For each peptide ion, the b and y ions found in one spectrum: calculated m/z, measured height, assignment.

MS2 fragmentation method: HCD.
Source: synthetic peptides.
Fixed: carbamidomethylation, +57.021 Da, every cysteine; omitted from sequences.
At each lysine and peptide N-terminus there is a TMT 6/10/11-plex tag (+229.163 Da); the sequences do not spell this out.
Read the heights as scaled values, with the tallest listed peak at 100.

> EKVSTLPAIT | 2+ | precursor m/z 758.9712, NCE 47
120.066 = 4% "y1"
233.150 = 9% "y2"
359.213 = 25% "b1"
401.239 = 2% "y4"
502.313 = 100% "b5++"
558.855 = 28% "b6++"
607.381 = 2% "b7++"
642.900 = 1% "b8++"
699.442 = 1% "b9++"
716.471 = 30% "b2"
801.472 = 2% "y8"
815.539 = 16% "b3"
902.571 = 17% "b4"
1003.619 = 13% "b5"
1116.703 = 5% "b6"

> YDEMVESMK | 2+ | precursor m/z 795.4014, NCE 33
376.276 = 95% "y1"
393.234 = 34% "b1"
507.316 = 25% "y2"
508.260 = 100% "b2"
594.348 = 72% "y3"
637.303 = 58% "b3"
723.391 = 49% "y4"
768.344 = 51% "b4"
867.412 = 37% "b5"
953.500 = 30% "y6"
996.455 = 54% "b6"
1082.542 = 23% "y7"
1083.487 = 40% "b7"
1197.569 = 33% "y8"

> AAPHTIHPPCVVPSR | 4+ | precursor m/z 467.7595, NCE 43
175.119 = 35% "y1"
180.106 = 4% "y3++"
262.151 = 7% "y2"
301.207 = 27% "b1"
303.682 = 25% "b4++"
319.854 = 2% "b7+++"
352.205 = 10% "b8+++"
354.206 = 36% "b5++"
359.204 = 60% "y3"
372.244 = 100% "b2"
407.716 = 13% "y7++"
410.748 = 5% "b6++"
456.242 = 12% "y8++"
458.272 = 25% "y4"
469.297 = 17% "b3"
479.277 = 17% "b7++"
527.803 = 3% "b8++"
557.341 = 19% "y5"
606.356 = 9% "b4"
656.345 = 1% "b10++"
707.404 = 12% "b5"
717.371 = 16% "y6"
814.424 = 17% "y7"
820.488 = 11% "b6"
911.477 = 10% "y8"
957.547 = 4% "b7"

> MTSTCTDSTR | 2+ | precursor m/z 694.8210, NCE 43
175.119 = 55% "y1"
276.167 = 12% "y2"
361.211 = 32% "b1"
363.199 = 100% "y3"
462.258 = 15% "b2"
549.290 = 22% "b3"
650.338 = 18% "b4"
810.369 = 11% "b5"
927.384 = 7% "y8"
1026.443 = 18% "b7"
1028.431 = 10% "y9"

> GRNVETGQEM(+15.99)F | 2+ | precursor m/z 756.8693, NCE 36
166.086 = 9% "y1"
313.122 = 7% "y2"
393.227 = 9% "b5++"
443.293 = 2% "b2"
443.751 = 3% "b6++"
472.262 = 8% "b7++"
536.291 = 41% "b8++"
557.336 = 3% "b3"
600.812 = 100% "b9++"
656.404 = 4% "b4"
674.330 = 13% "b10++"
785.447 = 11% "b5"
886.494 = 5% "b6"
943.516 = 12% "b7"
1071.574 = 19% "b8"
1200.617 = 21% "b9"

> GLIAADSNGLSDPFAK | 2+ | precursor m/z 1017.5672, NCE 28
287.192 = 1% "b1"
376.276 = 15% "y1"
400.276 = 9% "b2"
447.313 = 8% "y2"
513.360 = 15% "b3"
584.397 = 10% "b4"
594.381 = 1% "y3"
655.434 = 8% "b5"
691.434 = 100% "y4"
770.461 = 27% "b6"
806.461 = 4% "y5"
857.493 = 3% "b7"
893.493 = 7% "y6"
971.536 = 4% "b8"
1006.577 = 1% "y7"
1028.557 = 3% "b9"
1063.599 = 4% "y8"
1141.641 = 6% "b10"
1177.641 = 2% "y9"
1228.673 = 3% "b11"
1264.673 = 15% "y10"
1343.700 = 53% "b12"
1379.700 = 4% "y11"
1450.738 = 4% "y12"
1521.775 = 5% "y13"
1587.822 = 2% "b14"
1634.859 = 1% "y14"
1658.859 = 2% "b15"

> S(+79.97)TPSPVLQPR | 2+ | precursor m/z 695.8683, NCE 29
175.119 = 10% "y1"
272.172 = 46% "y2"
355.221 = 4% "y6++"
397.169 = 59% "b1"
447.264 = 4% "y8++"
498.216 = 17% "b2"
513.314 = 14% "y4"
682.301 = 7% "b4"
709.436 = 25% "y6"
796.468 = 6% "y7"
878.422 = 14% "b6"
893.520 = 100% "y8"
991.506 = 9% "b7"
994.568 = 44% "y9"
1119.565 = 20% "b8"

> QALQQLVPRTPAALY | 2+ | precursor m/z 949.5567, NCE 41
182.081 = 5% "y1"
295.165 = 4% "y2"
358.229 = 100% "b1"
429.266 = 77% "b2"
534.292 = 9% "y5"
542.350 = 44% "b3"
632.390 = 3% "b9++"
635.340 = 2% "y6"
670.409 = 30% "b4"
766.959 = 4% "b12++"
791.441 = 1% "y7"
798.467 = 38% "b5"
802.478 = 2% "b13++"
888.494 = 16% "y8"
911.551 = 22% "b6"
987.562 = 4% "y9"
1010.620 = 12% "b7"
1100.646 = 5% "y10"
1107.672 = 2% "b8"
1228.705 = 3% "y11"
1356.763 = 3% "y12"
1469.848 = 2% "y13"
1540.885 = 3% "y14"

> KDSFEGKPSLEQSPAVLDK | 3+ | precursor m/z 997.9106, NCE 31
376.276 = 100% "y1"
491.303 = 18% "y2"
587.428 = 9% "b1"
604.387 = 27% "y3"
702.455 = 45% "b2"
703.455 = 18% "y4"
740.442 = 91% "b7++"
832.485 = 18% "b9++"
871.545 = 64% "y6"
889.027 = 27% "b10++"
953.548 = 55% "b11++"
958.577 = 27% "y7"
964.067 = 36% "y14++"
1017.577 = 45% "b12++"
1061.093 = 73% "b13++"
1065.598 = 27% "b5"
1086.636 = 18% "y8"
1145.138 = 18% "b15++"
1145.638 = 55% "y17++"
1194.672 = 27% "b16++"
1203.152 = 9% "y18++"
1215.678 = 18% "y9"
1251.215 = 18% "b17++"
1308.728 = 91% "b18++"
1479.877 = 9% "b7"
1512.847 = 27% "y12"